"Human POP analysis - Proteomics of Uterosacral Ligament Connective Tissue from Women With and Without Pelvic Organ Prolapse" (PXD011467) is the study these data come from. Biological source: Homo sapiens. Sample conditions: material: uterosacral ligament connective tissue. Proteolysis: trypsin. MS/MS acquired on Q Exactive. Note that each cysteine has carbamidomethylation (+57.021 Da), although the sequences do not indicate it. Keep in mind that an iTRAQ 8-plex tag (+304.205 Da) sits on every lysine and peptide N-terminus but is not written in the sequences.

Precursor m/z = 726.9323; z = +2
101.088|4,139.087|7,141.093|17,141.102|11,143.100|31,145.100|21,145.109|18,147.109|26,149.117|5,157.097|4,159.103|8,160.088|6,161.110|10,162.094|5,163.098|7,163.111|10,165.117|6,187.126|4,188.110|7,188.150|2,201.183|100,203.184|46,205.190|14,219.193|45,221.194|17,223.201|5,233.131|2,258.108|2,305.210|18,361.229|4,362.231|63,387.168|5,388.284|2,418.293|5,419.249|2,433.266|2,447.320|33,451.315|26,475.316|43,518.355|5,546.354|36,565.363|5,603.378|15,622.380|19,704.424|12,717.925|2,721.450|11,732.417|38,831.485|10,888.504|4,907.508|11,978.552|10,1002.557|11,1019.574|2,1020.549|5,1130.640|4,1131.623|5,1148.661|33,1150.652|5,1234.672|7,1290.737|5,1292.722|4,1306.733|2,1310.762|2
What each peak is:
m/z 451.315: y1 +K
m/z 565.363: y2 +N
m/z 622.380: y3 +G
m/z 721.450: y4 +V
m/z 361.229: y4 2+
m/z 907.508: y6 +GE
m/z 978.552: y7 +A
m/z 362.231: b1 +G
m/z 475.316: b2 +L
m/z 546.354: b3 +A
m/z 603.378: b4 +G
m/z 732.417: b5 +E
m/z 831.485: b6 +V
m/z 888.504: b7 +G
m/z 1002.557: b8 +N
m/z 704.424: y4-NH3
m/z 447.320: a2
m/z 518.355: a3
m/z 717.925: precursor-H2O 2+
m/z 258.108: internal AGE
m/z 305.210: intact tag
What it could be:
1. GLAGEVGNK (confidence 99%)
Chemical formula: C49[13C]14H109N17[15N]2O19
Backbone bonds with an ion: 8 of 8
Protein: Collagen alpha-2(VI) chain (COL6A2, P12110)
Residues: 454-462
Species: Homo sapiens